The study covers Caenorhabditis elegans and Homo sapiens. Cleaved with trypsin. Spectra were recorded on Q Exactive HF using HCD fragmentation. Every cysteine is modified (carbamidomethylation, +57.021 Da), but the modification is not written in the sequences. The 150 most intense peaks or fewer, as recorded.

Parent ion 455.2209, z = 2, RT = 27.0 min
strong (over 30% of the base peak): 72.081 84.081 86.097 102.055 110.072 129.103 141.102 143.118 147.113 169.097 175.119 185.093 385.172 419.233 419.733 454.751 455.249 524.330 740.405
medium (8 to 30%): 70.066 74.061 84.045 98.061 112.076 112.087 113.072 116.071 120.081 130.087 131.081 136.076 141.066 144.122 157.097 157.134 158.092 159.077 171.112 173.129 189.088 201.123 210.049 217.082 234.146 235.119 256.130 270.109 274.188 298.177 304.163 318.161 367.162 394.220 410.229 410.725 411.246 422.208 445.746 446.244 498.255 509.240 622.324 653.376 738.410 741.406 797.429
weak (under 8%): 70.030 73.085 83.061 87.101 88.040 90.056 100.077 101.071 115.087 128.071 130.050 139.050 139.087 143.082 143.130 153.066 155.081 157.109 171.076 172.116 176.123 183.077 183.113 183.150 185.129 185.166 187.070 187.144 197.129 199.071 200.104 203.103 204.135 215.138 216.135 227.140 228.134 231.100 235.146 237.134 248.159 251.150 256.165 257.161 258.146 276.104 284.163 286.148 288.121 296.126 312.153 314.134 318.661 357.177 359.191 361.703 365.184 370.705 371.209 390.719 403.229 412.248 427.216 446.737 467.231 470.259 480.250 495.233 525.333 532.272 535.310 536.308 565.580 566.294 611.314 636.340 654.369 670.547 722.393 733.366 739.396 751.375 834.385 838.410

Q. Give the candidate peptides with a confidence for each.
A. ASELSGMSK
Confidence: almost certain
Lower-ranked matches: none close

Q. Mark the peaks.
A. 147.113 = y1 | 234.146 = y2 | 365.184 = y3 | 422.208 = y4 | 509.240 = y5 | 622.324 = y6 | 751.375 = y7 | 159.077 = b2 | 288.121 = b3 | 129.103 = y1-H2O | 130.087 = y1-NH3 | 216.135 = y2-H2O | 141.066 = b2-H2O | 270.109 = b3-H2O | 131.081 = a2 | 84.045 = immonium E-H2O | 84.081 = immonium K-NH3 | 86.097 = immonium L/I | 102.055 = immonium E | 87.101 = immonium L/I iso1

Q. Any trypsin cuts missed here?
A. No.

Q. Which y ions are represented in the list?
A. y1, y2, y3, y4, y5, y6 and y7.

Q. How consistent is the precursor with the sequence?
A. The mass error is -0.1 ppm, as the calculated m/z is 455.2209.